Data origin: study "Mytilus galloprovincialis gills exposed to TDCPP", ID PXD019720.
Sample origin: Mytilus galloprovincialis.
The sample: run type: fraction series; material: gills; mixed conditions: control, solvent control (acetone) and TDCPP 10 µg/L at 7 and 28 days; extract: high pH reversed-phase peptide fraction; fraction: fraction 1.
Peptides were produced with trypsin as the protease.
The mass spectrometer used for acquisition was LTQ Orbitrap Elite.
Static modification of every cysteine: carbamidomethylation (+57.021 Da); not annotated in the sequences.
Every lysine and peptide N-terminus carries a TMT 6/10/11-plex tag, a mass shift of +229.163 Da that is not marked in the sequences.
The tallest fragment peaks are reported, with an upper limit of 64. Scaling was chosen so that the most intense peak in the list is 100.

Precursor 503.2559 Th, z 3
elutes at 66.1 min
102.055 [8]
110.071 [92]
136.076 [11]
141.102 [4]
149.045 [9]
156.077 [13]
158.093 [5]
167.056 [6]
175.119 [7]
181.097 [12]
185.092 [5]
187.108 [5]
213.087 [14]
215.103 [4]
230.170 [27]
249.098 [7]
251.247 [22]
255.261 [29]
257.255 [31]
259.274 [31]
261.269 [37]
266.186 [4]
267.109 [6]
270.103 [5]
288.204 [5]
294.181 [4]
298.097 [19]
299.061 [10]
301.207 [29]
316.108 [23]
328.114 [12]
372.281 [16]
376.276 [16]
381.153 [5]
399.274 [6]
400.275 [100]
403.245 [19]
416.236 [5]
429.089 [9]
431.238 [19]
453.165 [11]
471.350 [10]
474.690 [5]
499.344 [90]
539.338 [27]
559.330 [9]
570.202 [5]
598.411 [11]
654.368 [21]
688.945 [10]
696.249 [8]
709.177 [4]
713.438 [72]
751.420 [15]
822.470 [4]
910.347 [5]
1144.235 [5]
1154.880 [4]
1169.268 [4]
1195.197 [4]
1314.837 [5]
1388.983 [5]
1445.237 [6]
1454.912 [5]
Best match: AVVVDVNEHCH
Posterior probability: 0.99
Next best: none
PTMs: only the fixed ones
Elemental formula: C61[13C]4H103N18[15N]O20S
Calculated mass: 1506.7452 Da
Matched intensity: 54%
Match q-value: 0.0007
From protein: Copper transport protein (MGAL_10B082559, A0A8B6EES3)
Protein positions: 221-231
Residues whose order the peaks leave open: N7-E8
Identified fragments: 102.055 (imm(E)), 110.071 (imm(H)), 156.077 (y1), 187.108 (int(VD-CO)), 215.103 (int(VD)), 230.170 (cleaved tag), 249.098 (int(EH-H2O)), 267.109 (int(EH)), 298.097 (y2-H2O), 301.207 (b1), 316.108 (y2), 372.281 (a2), 381.153 (int(NEH)), 400.275 (b2), 453.165 (y3), 471.350 (a3), 499.344 (b3), 598.411 (b4), 696.249 (y5), 713.438 (b5), 910.347 (y7)